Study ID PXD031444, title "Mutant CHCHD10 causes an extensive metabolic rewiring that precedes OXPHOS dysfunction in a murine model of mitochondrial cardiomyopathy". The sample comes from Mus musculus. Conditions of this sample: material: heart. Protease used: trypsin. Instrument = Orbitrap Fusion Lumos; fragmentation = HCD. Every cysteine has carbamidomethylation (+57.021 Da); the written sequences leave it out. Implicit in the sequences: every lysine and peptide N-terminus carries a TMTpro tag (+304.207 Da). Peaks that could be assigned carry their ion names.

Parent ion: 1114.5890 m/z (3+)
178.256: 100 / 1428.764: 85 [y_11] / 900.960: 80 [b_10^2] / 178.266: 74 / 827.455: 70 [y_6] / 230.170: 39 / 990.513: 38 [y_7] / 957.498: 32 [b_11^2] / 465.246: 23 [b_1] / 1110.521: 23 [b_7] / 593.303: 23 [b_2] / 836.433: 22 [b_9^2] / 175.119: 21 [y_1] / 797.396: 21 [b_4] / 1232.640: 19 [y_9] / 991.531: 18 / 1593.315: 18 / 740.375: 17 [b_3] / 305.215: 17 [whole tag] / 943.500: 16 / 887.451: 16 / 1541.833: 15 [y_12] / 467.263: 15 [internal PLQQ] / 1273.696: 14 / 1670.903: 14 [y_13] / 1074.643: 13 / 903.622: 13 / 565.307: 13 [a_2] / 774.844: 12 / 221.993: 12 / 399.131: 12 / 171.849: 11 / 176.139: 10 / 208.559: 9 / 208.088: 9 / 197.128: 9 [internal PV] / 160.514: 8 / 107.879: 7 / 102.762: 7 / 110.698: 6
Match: CQFGPTDKEEIPVLEYPLQQWR
Confidence: 0.99
Chemical formula: C140[13C]14H235N33[15N]4O43S | Matched intensity: 57% | Cleavages seen: 12 of 21 | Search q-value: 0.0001 | Source protein: Peroxisomal acyl-coenzyme A oxidase 3 (Acox3, Q9EPL9) | Protein positions: 334-355 | Species: Mus musculus | Precursor neutral mass: 3340.745 Da | Stretches of unproven order: P5-D7, K8-E9, P12-V13, L14-E15, P17-W21